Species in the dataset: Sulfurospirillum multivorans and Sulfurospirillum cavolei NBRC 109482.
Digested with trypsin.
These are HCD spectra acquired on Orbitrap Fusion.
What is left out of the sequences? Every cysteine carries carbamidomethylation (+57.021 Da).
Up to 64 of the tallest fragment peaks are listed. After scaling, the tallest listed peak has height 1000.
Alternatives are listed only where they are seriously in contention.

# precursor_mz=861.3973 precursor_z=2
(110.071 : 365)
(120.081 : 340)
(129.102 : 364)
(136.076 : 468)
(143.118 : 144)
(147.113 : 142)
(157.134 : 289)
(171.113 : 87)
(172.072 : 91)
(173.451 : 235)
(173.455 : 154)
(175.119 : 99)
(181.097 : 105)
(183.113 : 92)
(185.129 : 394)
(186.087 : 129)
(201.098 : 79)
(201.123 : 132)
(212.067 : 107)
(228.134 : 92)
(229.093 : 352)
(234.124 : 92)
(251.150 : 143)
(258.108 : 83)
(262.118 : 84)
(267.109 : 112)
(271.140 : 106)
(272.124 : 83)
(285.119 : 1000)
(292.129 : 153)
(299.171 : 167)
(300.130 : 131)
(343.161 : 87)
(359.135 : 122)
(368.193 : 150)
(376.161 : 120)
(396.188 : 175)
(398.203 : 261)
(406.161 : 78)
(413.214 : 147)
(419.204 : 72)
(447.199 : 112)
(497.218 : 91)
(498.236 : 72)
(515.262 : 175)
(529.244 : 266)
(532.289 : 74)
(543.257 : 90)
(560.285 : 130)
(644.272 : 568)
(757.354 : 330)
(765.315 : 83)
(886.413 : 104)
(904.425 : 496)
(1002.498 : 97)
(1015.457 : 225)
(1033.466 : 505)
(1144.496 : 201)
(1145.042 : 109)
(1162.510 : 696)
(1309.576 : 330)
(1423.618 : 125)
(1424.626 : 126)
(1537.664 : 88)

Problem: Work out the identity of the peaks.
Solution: y2 +HE at 285.119; y3 +L at 398.203; y4 +M at 529.244; y5 +D at 644.272; y6 +I at 757.354; y7 +F at 904.425; y8 +E at 1033.466; y9 +E at 1162.510; y10 +F at 1309.576; y11 +N at 1423.618; y12 +N at 1537.664; b2 +IA at 185.129; b3 +N at 299.171; b4 +N at 413.214; b5 +F at 560.285; y2-H2O at 267.109; y7-H2O at 886.413; y8-H2O at 1015.457; y9-H2O at 1144.496; b4-NH3 at 396.188; b5-NH3 at 543.257; a2 at 157.134; a5 at 532.289; internal-AN at 186.087; internal-NN-CO at 201.098; internal-NN at 229.093; internal-NF-CO at 234.124; internal-LH at 251.150; internal-NF at 262.118; internal-ANN at 300.130; internal-NNF at 376.161; internal-FEE at 406.161; internal-ANNF at 447.199; internal-DMLH at 497.218; Imm-H at 110.071; Imm-F at 120.081; y11 13C at 1424.626

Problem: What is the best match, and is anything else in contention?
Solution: IANNFEEFIDMLHE
Certainty: high